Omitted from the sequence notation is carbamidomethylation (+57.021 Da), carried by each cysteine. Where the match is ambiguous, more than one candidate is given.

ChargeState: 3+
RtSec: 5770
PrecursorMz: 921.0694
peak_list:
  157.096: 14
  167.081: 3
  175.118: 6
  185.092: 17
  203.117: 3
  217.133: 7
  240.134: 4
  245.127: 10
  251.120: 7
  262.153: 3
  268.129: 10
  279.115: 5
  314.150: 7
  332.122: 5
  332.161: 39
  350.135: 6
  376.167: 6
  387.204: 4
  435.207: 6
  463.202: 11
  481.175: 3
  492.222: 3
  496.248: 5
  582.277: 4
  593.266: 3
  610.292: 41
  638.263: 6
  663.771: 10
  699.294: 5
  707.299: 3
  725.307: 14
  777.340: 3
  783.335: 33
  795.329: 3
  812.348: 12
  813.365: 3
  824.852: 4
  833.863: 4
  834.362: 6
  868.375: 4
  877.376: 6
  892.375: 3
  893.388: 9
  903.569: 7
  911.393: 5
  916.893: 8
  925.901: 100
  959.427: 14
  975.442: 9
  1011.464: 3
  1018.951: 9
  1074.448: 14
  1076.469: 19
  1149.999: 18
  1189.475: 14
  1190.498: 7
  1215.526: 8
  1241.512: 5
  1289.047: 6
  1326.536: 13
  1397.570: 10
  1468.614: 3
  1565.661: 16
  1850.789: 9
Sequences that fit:
1) SPFMFDSVPSTPAAHDDFSN(+0.98)NSFSR: good, 95%
Precursor mass error: +3.7 ppm
Explained intensity: 92%
Stretches of unproven order: S1-P2, F5-D6, S7-V8, S22-F23
Fragment annotation:
157.096	a2
167.081	b2-18
175.118	y1
185.092	b2
240.134	int. PAA
245.127	y2-17
251.120	int. FM-28
262.153	y2
279.115	int. FM
314.150	b3-18
332.122	int. FDS-18
332.161	b3
350.135	int. FDS
376.167	int. PFM
435.207	a4
463.202	b4
481.175	int. MFDS
492.222	int. PAAHD
496.248	y4
593.266	y5-17
610.292	y5
638.263	int. PFMFD
663.771	y11^2
699.294	y12^2
707.299	b6-18
725.307	b6
783.335	y14^2
795.329	y7-17
812.348	y7
824.852	y15-18^2
833.863	y15^2
834.362	y15^2+i
868.375	y16-18^2
877.376	y16^2
893.388	b8-18
911.393	b8
916.893	y17-18^2
925.901	y17^2
959.427	y8
975.442	b18^2
1018.951	b19^2
1074.448	y9
1076.469	b20^2
1149.999	y21^2
1189.475	y10
1215.526	y22^2
1241.512	b23-18^2
1289.047	y23^2
1326.536	y11
1397.570	y12
1468.614	y13
1565.661	y14
1850.789	y17

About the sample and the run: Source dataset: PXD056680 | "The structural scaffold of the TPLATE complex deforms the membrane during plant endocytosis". Derived from Arabidopsis thaliana. The proteins underwent trypsin digestion.